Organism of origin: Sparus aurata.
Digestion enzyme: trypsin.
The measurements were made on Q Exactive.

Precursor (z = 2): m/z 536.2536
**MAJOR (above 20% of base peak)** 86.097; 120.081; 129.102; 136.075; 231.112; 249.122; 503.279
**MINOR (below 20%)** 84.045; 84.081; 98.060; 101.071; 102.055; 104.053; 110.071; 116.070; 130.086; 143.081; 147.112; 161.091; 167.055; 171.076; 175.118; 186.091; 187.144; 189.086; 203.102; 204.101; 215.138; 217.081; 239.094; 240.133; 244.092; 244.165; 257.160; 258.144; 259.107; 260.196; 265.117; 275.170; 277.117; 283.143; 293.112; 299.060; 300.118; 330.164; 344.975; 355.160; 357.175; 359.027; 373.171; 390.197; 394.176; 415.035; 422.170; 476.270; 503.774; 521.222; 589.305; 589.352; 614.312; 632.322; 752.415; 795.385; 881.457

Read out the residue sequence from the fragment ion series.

A precursor at m/z 536.2536 with charge 2+ means a neutral mass of 1070.493 Da.

y ions: C-terminus first, starting mass water plus a proton (19.018):
y1 147.112: +128.094 = K
y2 275.170: +128.058 = Q
y3 390.197: +115.027 = D
y4 503.279: +113.082 = L/I
y5 632.322: +129.043 = E
y6 795.385: +163.063 = Y
Whole peptide (MH+) minus the last y ion: 276.11 = a gap that could be E + F

The steps fix <276.11>YELDQK, where a mass stands for residues that they leave open. Mass does not tell L from I, so L stands for either.

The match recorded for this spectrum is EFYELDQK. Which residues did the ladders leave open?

276.11 = EF (calculated 276.111)
The whole peptide comes to 1070.492 Da, against 1070.493 measured.

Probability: 99%
Annotated peaks: 84.045 is imm. E-H2O; 84.081 is imm. K-NH3; 86.097 is imm. L/I; 101.071 is imm. Q; 102.055 is a1; 120.081 is imm. F; 129.102 is y1-H2O; 130.086 is y1-NH3; 136.075 is imm. Y; 147.112 is y1; 244.092 is DQ internal; 249.122 is a2; 257.160 is y2-H2O; 258.144 is y2-NH3; 259.107 is b2-H2O; 265.117 is YE-CO internal; 275.170 is y2; 277.117 is b2; 293.112 is YE internal; 357.175 is LDQ internal; 373.171 is y3-NH3; 390.197 is y3; 422.170 is b3-H2O; 503.279 is y4; 521.222 is YELD internal; 614.312 is y5-H2O; 632.322 is y5; 795.385 is y6